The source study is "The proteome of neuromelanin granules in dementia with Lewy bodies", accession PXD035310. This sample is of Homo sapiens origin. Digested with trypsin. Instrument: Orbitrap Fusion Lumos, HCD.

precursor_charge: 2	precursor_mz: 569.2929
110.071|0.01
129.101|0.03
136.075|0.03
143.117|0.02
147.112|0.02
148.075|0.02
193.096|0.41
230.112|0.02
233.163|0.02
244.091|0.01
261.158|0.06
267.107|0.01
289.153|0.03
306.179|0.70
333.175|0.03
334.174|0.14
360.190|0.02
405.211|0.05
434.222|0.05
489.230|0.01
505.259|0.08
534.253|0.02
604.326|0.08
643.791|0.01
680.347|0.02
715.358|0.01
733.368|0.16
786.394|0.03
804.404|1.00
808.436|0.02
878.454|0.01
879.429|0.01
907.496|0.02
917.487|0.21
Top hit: (+57.02)-YLAEVATGEK
Certainty: 0.80
Interpreted peaks: 804.404 -> y8 | 306.179 -> a2 | 193.096 -> a1 | 917.487 -> y9 | 733.368 -> y7 | 334.174 -> b2 | 604.326 -> y6 | 505.259 -> y5 | 434.222 -> y4 | 405.211 -> b3 | 136.075 -> immonium Y | 333.175 -> y3 | 786.394 -> y8-H2O | 129.101 -> y1-H2O | 534.253 -> b4 | 230.112 -> internal-ATG | 147.112 -> y1 | 715.358 -> y7-H2O